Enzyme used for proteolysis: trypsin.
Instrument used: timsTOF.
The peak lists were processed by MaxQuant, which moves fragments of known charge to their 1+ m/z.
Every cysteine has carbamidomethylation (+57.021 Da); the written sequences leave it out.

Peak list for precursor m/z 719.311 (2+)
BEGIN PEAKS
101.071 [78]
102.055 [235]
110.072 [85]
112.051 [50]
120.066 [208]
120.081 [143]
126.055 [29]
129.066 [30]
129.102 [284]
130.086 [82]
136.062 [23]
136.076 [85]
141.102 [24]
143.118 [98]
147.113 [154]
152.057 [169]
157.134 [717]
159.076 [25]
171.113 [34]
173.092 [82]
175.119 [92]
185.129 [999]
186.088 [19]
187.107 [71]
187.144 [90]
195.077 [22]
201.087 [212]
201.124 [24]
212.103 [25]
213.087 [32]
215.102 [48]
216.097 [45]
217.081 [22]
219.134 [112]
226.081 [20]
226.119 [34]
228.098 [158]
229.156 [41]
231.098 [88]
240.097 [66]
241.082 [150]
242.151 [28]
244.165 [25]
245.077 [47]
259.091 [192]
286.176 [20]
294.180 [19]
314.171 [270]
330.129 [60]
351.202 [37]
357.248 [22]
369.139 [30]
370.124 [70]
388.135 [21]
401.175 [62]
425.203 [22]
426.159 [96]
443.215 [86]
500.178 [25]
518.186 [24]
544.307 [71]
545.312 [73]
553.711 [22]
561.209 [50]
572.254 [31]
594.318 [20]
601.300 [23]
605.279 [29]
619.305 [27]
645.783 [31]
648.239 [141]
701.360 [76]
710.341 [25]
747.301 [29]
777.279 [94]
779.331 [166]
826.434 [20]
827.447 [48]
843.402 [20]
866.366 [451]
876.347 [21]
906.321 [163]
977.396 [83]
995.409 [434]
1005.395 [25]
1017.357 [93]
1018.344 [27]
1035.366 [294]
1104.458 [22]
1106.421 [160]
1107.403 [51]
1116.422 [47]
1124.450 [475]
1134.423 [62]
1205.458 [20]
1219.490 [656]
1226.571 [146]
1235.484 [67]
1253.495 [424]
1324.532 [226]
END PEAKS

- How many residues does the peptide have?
  The peptide has 12 residues.

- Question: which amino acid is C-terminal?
  T, that is, threonine.

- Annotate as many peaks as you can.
  185.13 b2
157.13 a2
1219.49 b10
1124.45 y9
866.37 y7
995.41 y8
1253.50 y10
314.17 b3
102.06 y1-H2O
1324.53 y11
201.09 internal AE
120.07 y1
259.09 internal EE
779.33 y6
241.08 internal EE-H2O
219.13 y2
231.10 internal EE-CO
443.22 b4
977.40 y8-H2O
173.09 internal AE-CO
187.11 internal DV-CO
370.12 internal EEE-H2O
1235.48 y10-H2O
401.18 internal RED
330.13 internal AEE
561.21 internal CRED
215.10 internal DV
245.08 internal ED
572.25 b5
619.31 y5
201.12 y2-H2O
601.30 y5-H2O
1104.46 b9
217.08 internal ES
425.20 b4-H2O
388.14 internal EEE
286.18 a3

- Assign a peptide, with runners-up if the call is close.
  1. LAEEESCREDVT (0.99)